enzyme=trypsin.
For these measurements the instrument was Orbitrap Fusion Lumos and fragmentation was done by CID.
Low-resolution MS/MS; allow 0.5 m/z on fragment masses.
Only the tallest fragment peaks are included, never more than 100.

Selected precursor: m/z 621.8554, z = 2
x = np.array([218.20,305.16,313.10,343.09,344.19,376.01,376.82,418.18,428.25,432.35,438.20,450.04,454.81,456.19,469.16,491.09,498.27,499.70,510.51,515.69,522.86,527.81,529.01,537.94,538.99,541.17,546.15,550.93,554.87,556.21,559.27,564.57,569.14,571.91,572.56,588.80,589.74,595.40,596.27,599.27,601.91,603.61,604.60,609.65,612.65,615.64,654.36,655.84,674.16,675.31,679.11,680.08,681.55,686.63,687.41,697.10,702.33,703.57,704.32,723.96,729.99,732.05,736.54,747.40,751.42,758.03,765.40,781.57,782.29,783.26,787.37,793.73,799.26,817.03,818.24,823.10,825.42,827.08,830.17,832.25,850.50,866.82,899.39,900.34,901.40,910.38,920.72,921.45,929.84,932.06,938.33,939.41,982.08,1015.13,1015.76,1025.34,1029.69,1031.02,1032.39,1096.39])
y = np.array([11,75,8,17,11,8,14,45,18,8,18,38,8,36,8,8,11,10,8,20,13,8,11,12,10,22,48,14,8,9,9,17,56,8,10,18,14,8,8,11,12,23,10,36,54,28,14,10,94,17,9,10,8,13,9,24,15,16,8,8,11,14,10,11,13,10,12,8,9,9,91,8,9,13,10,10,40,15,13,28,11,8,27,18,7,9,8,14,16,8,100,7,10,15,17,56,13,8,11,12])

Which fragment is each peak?
y3+ at 305.16, b4+ at 343.09, y4+ at 418.18, b5-H2O+ at 438.20, b5+ at 456.19, y5+ at 546.15, b6+ at 569.14, prec-H2O++ at 612.65, y6+ at 674.16, y6+ isotope at 675.31, b7-H2O+ at 679.11, b7+ at 697.10, y7+ at 787.37, b8+ at 825.42, b9+ at 938.33, b9+ isotope at 939.41, b10+ at 1025.34, b11+ at 1096.39

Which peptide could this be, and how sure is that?
GGIDLLQQISAK (secure)